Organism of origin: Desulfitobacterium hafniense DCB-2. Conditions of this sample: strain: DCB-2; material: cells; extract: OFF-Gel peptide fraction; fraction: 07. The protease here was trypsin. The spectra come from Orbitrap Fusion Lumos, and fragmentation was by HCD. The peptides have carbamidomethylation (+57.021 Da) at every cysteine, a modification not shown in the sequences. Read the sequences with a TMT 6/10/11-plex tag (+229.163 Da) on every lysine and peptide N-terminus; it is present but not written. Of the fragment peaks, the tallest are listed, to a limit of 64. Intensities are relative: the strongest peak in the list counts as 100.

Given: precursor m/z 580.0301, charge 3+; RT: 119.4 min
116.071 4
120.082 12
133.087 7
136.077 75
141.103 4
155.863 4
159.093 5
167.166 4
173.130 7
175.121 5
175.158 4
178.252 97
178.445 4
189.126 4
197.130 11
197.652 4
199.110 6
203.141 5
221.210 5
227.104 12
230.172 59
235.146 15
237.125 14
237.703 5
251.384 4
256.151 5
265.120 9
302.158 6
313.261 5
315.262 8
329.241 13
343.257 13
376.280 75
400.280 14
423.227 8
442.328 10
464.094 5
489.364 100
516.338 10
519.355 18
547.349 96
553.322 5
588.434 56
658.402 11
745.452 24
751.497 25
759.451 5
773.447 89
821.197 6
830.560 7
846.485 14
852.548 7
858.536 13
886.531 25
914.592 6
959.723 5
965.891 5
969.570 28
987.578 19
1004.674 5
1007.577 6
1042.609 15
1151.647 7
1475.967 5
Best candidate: LGFPQ[Deamidated]LTYVIK (firm, 98%)
Mods: deamidation on Q5; Molecular formula: C79[13C]8H138N14[15N]2O20; Precursor mass error: +11.6 ppm; Matched intensity: 69%; Bond coverage: 9 of 10; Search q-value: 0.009; Protein match: Electron transfer flavoprotein small subunit (Dhaf_2776, B8FX81); Order not shown by the fragments: P4-Q5
Interpreted peaks: 376.280: y1; 489.364: y2; 588.434: y3; 751.497: y4; 852.548: y5; 343.257: b1; 400.280: b2; 547.349: b3; 773.447: b5; 886.531: b6; 987.578: b7; 969.570: b7-H2O; 315.262: a1; 519.355: a3; 745.452: a5; 858.536: a6; 199.110: int. PQ[Deamidated]-CO; 227.104: int. PQ[Deamidated]; 237.125: int. TY-CO; 265.120: int. TY; 120.082: imm(F); 136.077: imm(Y); 230.172: tag ion